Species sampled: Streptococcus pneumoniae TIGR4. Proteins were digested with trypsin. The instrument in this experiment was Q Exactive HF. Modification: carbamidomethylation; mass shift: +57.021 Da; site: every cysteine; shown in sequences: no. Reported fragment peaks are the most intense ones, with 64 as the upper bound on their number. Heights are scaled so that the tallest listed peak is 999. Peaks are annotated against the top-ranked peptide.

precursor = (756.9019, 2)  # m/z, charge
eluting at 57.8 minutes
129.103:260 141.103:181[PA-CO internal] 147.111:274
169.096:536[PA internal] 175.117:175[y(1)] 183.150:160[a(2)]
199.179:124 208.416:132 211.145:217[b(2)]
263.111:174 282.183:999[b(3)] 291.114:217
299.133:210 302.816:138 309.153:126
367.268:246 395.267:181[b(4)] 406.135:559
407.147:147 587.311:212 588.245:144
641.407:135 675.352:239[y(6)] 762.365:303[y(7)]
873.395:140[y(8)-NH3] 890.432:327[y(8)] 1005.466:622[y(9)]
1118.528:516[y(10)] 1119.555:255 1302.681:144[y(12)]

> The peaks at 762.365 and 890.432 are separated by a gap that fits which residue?
A difference of 128.067 is observed; it matches glutamine (Q), residue mass 128.059.

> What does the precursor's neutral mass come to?
With 1.00728 as the proton mass, (m/z − 1.00728) × 2 = 1511.789 Da.

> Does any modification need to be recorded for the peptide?
None to report.

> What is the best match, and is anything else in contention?
IPALLDQSGTENVR, probability 0.99